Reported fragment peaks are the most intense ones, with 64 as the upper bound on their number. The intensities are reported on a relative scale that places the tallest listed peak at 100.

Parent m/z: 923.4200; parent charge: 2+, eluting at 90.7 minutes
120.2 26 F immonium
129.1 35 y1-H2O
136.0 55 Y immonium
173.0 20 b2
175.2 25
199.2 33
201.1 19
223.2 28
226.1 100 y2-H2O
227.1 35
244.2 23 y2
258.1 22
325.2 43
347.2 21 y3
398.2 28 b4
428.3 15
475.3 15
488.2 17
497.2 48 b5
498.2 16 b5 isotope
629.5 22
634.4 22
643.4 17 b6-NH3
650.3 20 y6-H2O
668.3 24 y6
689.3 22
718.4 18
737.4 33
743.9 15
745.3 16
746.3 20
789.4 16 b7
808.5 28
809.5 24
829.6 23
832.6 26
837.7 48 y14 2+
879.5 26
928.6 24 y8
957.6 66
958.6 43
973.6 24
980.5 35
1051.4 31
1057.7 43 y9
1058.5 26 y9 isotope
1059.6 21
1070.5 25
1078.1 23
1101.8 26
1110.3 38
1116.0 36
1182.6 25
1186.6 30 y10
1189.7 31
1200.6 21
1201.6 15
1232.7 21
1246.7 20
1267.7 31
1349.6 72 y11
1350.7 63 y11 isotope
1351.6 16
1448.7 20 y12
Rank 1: GDPQVYEELFSYACPK
Chance of being right: 99%
Formula: C84H120N18O27S
Share of listed intensity explained: 41%
Backbone bonds with an ion: 9 of 15
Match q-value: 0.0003
Precursor neutral mass: 1844.825 Da
Stretches of unproven order: G1-D2, P3-Q4, L9-F10, S11-A13, P15-K16

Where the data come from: Species sampled: Mus musculus. Conditions of this sample: strain: TX1072 female embryonic stem cell line or derived clone; material: embryonic stem cell nuclear extract; extract: anti-FLAG immunoprecipitation, on-bead digest. The protease here was trypsin. Fragmentation: HCD; instrument: Orbitrap Fusion. Expect fragment mass errors of up to 0.5 m/z.